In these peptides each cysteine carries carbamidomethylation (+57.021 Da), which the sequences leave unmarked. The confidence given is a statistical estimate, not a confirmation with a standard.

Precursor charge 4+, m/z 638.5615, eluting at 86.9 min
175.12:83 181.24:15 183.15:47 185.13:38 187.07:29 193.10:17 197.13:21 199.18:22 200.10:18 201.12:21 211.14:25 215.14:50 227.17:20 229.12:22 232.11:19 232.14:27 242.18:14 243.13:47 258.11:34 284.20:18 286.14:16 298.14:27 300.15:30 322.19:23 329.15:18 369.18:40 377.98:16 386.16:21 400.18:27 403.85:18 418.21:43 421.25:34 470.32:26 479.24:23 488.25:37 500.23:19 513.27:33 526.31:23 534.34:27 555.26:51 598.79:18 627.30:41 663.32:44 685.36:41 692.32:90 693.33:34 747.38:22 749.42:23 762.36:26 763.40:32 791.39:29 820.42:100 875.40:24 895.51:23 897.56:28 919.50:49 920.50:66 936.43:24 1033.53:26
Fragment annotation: {"175.12": "y1", "185.13": "b2", "232.14": "y2", "258.11": "internal ADA", "298.14": "internal PAE", "300.15": "b3", "329.15": "internal ADAA", "369.18": "internal APAE", "418.21": "y4", "513.27": "b6", "555.26": "y5", "598.79": "y10(2+)", "627.30": "y11(2+)", "692.32": "y6", "762.36": "y14(2+)", "791.39": "y7", "1033.53": "y9"}
Rank 1: LADAAAPAEAFAQAGYELVHHGEGR (prob. 99%)
Modified residues: none | Precursor mass error: -3.2 ppm | Matched intensity: 35% | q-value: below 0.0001 | Protein's organism: Nitrospira moscoviensis

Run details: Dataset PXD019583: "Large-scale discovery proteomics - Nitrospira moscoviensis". The material is from Nitrospira moscoviensis. The enzyme used for digestion was trypsin. Measured on Q Exactive.